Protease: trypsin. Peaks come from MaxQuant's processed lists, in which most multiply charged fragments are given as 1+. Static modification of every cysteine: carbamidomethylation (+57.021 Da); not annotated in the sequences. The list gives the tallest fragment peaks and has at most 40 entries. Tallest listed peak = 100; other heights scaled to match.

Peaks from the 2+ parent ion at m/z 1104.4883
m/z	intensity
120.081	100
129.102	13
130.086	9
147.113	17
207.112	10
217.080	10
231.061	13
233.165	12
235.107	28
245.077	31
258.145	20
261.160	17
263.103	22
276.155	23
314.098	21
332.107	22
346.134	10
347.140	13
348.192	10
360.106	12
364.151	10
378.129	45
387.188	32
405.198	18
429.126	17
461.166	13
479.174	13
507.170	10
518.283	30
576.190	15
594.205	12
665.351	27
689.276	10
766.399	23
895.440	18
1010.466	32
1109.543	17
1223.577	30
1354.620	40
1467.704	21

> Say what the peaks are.
| m/z | ion |
|---|---|
| 120.081 | imm(F) |
| 378.129 | b3 |
| 1354.620 | y11 |
| 1010.466 | y8 |
| 387.188 | y3-H2O |
| 245.077 | internal-DE |
| 1223.577 | y10 |
| 518.283 | y4 |
| 235.107 | a2 |
| 665.351 | y5 |
| 276.155 | y2 |
| 766.399 | y6 |
| 263.103 | b2 |
| 332.107 | internal-DES |
| 1467.704 | y12 |
| 314.098 | internal-DES-H2O |
| 258.145 | y2-H2O |
| 405.198 | y3 |
| 895.440 | y7 |
| 261.160 | internal-FL |
| 1109.543 | y9 |
| 147.113 | y1 |
| 576.190 | b5-H2O |
| 231.061 | internal-DD |
| 129.102 | y1-H2O |
| 479.174 | a4 |
| 594.205 | b5 |
| 360.106 | internal-DDE |
| 233.165 | internal-FL-CO |
| 507.170 | b4 |
| 348.192 | internal-SFL |
| 364.151 | internal-ESF |
| 217.080 | internal-ES |
| 130.086 | y1-NH3 |

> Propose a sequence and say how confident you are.
1. FDDESFLMNVDETFLEEK, 0.99

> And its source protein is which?
BRISC and BRCA1-A complex member 2 (LOC126911969, A0A2H1VI71, Spodoptera frugiperda), residues 82 to 99.

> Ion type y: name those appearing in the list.
y1, y2, y3, y4, y5, y6, y7, y8, y9, y10, y11 and y12.

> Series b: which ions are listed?
b2, b3, b4 and b5.